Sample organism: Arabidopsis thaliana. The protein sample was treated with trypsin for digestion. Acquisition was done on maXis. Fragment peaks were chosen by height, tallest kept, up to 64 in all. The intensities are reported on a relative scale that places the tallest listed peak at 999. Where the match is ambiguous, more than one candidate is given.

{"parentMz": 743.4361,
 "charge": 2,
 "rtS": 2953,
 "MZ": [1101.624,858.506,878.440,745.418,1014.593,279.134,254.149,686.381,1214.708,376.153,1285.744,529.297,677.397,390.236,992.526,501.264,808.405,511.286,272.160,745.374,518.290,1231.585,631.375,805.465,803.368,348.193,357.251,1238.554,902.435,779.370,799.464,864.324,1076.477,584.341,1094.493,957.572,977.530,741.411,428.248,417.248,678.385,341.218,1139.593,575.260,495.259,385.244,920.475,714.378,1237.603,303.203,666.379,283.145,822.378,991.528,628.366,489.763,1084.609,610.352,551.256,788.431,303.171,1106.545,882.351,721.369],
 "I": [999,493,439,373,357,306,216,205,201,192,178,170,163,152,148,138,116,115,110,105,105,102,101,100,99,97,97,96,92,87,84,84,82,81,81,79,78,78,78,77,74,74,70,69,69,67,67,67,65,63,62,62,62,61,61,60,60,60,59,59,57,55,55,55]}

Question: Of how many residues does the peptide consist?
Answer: The peptide is 15 residues long.

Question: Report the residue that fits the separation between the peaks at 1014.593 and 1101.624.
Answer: The spacing of 87.031 matches serine (S), whose residue mass is 87.032.

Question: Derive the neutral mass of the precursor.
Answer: 1484.858 Da. Working: subtract the proton mass 1.00728 from the m/z, then multiply by 2.

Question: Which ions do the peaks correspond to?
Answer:
390.24	y4
518.29	y5 +Q
631.38	y6 +L
745.42	y7 +N
858.51	y8 +L
957.57	y9 +V
1014.59	y10 +G
1101.62	y11 +S
1214.71	y12 +L
1285.74	y13 +A
272.16	b3 +VTA
385.24	b4 +L
529.30	b6 +SG
628.37	b7 +V
501.26	y5-NH3
254.15	b3-H2O
511.29	b6-H2O
610.35	b7-H2O
357.25	a4
341.22	int(LNL)

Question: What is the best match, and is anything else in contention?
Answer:
1) VTALSGVLNLQGSVK 99%

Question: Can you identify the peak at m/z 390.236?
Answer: m/z 390.236 is assigned as y4, that is, the last 4 residues (GSVK), charge 1+.

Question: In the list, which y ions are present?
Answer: y4, y5, y6, y7, y8, y9, y10, y11, y12 and y13.